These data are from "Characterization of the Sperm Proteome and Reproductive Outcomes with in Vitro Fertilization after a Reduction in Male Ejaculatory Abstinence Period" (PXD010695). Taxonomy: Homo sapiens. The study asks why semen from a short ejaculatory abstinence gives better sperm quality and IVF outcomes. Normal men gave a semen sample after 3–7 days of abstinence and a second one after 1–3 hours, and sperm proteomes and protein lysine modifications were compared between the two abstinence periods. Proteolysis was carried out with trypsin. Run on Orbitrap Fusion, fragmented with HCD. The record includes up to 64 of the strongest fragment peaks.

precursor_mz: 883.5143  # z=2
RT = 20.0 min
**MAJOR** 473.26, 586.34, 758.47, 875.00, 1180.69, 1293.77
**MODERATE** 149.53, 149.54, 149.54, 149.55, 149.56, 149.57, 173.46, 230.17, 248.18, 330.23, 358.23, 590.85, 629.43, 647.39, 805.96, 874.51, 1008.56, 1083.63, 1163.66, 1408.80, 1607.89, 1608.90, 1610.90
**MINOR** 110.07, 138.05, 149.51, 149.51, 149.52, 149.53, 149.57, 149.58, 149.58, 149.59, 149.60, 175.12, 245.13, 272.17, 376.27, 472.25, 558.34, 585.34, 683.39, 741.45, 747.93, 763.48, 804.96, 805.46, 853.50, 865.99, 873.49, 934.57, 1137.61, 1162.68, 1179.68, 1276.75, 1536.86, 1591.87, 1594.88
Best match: [TMT6plex]-QDLPPLDEK[TMT6plex]PR, probability 0.99
Modified residues: a TMT 6/10/11-plex tag on the N-terminus and a TMT 6/10/11-plex tag on K9 | Monoisotopic mass: 1765.0140 Da | Precursor error: +0.0 ppm | Share of listed intensity explained: 64% | Cleavages seen: 9 of 10 | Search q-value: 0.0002 | Protein match: Heat shock 70 kDa protein 4L (HSPA4L, O95757) | Protein positions: 186-196 | Precursor neutral mass: 1765.014 Da | Residues whose order the peaks leave open: P5-L6
Annotated peaks:
m/z 175.12: y1
m/z 230.17: whole tag
m/z 272.17: y2
m/z 330.23: a1
m/z 358.23: b1
m/z 473.26: b2
m/z 558.34: a3
m/z 586.34: b3
m/z 590.85: y8^2
m/z 629.43: y3
m/z 647.39: y9^2
m/z 683.39: b4
m/z 741.45: y4-NH3
m/z 747.93: b9^2
m/z 758.47: y4
m/z 873.49: y5
m/z 874.51: precursor-H2O^2
m/z 875.00: precursor-NH3^2
m/z 1008.56: b7
m/z 1083.63: y7
m/z 1162.68: y8-H2O
m/z 1163.66: y8-NH3
m/z 1180.69: y8
m/z 1276.75: y9-NH3
m/z 1293.77: y9
m/z 1408.80: y10